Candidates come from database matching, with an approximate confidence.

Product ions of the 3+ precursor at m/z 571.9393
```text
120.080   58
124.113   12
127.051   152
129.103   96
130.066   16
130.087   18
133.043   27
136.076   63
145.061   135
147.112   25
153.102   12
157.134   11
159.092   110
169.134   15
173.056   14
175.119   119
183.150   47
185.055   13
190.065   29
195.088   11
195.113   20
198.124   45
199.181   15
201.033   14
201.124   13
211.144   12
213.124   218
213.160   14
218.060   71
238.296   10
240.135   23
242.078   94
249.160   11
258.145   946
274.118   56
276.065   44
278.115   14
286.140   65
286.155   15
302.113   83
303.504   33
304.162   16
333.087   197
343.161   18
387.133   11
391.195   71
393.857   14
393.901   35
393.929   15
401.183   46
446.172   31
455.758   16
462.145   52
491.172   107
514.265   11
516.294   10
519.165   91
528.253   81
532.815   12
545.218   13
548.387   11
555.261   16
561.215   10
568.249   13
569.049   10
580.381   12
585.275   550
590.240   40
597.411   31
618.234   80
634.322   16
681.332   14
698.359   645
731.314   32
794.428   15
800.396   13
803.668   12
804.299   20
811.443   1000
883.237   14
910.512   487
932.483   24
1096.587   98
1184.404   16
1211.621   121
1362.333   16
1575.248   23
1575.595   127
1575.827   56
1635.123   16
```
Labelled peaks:
C(cam) immonium 133.043
a1 145.061
W immonium 159.092
b1 173.056
y1 175.119
int(GC[Carbamidomethyl]-CO) 190.065
int(GH) 195.088
int(VI) 213.160
int(GC[Carbamidomethyl]) 218.060
a2 258.145
int(DW-CO) 274.118
int(C[Carbamidomethyl]D) 276.065
b2 286.140
int(WV) 286.155
int(DW) 302.113
y2 304.162
int(GC[Carbamidomethyl]D) 333.087
b3 343.161
y3 391.195
int(DWV) 401.183
int(IGC[Carbamidomethyl]D) 446.172
y8(2+) 455.758
int(C[Carbamidomethyl]DW) 462.145
int(DWVI) 514.265
int(GC[Carbamidomethyl]DW) 519.165
y4 528.253
int(C[Carbamidomethyl]DWV) 561.215
y5-NH3 568.249
y5 585.275
y6-NH3 681.332
y6 698.359
b6 804.299
y7 811.443
y8 910.512
y9 1096.587
y10 1211.621
Best candidate: [Carbamidomethyl]-DIGC[Carbamidomethyl]DWVILGHSER
Reliability: 90%
Formula: C73H112N22O24S; Cleavages seen: 13 of 13; Observed mass: 1712.796 Da; Stretches of unproven order: none

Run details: Sampled organism(s): Schistosoma mansoni. Conditions of this sample: material: esophageal fragment; time: adult, 45 days after mouse infection. Peptides were produced with trypsin as the protease.